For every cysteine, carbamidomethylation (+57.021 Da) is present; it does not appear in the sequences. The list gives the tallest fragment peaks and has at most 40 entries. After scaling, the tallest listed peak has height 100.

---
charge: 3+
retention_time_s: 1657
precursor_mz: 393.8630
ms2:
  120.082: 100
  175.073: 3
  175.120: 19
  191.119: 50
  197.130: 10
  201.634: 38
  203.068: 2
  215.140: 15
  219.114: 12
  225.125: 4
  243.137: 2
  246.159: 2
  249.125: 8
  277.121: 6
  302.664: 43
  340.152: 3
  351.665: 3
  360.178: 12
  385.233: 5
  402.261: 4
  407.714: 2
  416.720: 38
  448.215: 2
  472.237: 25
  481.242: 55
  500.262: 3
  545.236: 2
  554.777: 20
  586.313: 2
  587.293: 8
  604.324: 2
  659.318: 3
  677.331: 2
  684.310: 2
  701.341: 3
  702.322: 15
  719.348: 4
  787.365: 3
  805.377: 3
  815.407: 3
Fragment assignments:
m/z 175.120: y1 +R
m/z 402.261: y3 +AR
m/z 201.634: y3^2+
m/z 604.324: y5 +SD
m/z 302.664: y5^2+
m/z 719.348: y6 +D
m/z 360.178: y6^2+
m/z 416.720: y7^2+ +L
m/z 481.242: y8^2+ +E
m/z 554.777: y9^2+ +F
m/z 219.114: b2 +AF
m/z 385.233: y3-NH3
m/z 500.262: y4-NH3
m/z 586.313: y5-H2O
m/z 587.293: y5-NH3
m/z 701.341: y6-H2O
m/z 702.322: y6-NH3
m/z 351.665: y6-NH3^2+
m/z 815.407: y7-NH3
m/z 407.714: y7-H2O^2+
m/z 472.237: y8-H2O^2+
m/z 191.119: a2
m/z 175.073: int(DS-CO)
m/z 203.068: int(DS)
m/z 215.140: int(EL-CO)
m/z 225.125: int(EL-H2O)
m/z 243.137: int(EL)
m/z 249.125: int(FE-CO)
m/z 277.121: int(FE)
m/z 120.082: imm F
Top candidate: AFELDSDARR
Reliability: near certain, 99%
Modified residues: none; Molecular formula: C49H78N16O18; Mass error: -0.7 ppm; Bond coverage: 7 of 9; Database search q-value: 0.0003; Precursor neutral mass: 1178.567 Da; Specificity: one end was not made by the enzyme; Order not fixed by the main ion series: S6-D7, A8-R9

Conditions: Digestion of the proteins employed trypsin. These are HCD spectra acquired on Orbitrap Exploris 480.